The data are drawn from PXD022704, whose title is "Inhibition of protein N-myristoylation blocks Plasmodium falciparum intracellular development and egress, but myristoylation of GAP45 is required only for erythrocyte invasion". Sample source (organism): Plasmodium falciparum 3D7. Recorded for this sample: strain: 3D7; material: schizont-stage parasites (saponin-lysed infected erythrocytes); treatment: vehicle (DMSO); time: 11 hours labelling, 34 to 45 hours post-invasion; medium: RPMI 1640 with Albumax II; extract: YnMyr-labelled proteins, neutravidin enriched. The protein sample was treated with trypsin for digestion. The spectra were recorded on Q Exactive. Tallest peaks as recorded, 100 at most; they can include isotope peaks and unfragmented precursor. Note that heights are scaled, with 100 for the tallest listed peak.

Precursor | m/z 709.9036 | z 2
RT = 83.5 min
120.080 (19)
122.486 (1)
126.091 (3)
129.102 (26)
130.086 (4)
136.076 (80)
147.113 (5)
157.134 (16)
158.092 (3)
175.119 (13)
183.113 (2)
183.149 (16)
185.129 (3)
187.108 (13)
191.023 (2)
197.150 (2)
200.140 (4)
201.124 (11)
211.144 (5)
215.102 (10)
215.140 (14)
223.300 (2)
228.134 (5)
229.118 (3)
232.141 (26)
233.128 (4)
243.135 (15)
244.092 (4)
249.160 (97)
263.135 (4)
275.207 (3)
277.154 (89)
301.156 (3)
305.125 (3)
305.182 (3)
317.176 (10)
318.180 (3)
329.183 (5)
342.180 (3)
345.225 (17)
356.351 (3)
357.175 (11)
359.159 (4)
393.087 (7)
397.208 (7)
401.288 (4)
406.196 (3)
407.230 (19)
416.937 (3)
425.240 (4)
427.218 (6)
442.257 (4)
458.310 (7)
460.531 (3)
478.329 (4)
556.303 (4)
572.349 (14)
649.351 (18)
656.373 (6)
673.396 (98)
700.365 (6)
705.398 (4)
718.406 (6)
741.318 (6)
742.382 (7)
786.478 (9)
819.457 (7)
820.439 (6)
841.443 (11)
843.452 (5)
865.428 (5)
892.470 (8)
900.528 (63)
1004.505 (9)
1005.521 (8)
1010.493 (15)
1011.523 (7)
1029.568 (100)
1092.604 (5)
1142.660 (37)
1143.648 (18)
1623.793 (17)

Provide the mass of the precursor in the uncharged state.
1417.793 Da; that is (m/z − 1.00728) times 2.

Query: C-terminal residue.
Residue: arginine (R).

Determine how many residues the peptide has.
Its length is 12 residues.

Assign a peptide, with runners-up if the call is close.
LYIENITNLLGR - 99%

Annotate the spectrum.
y9+ = 1029.568; y6+ = 673.396; a2+ = 249.160; b2+ = 277.154; immonium Y = 136.076; y8+ = 900.528; y10+ = 1142.660; y2+ = 232.141; y3+ = 345.225; internal IE = 243.135; y5+ = 572.349; internal IT = 215.140; y1+ = 175.119; internal IEN = 357.175; y7+ = 786.478; y4+ = 458.310; y6-NH3+ = 656.373; internal NIT = 329.183; internal NI = 228.134; internal NI-CO = 200.140; internal EN = 244.092; y8-NH3++ = 442.257; internal YIE = 406.196; y1-NH3+ = 158.092

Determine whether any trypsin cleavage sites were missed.
It has none.

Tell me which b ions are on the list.
b2.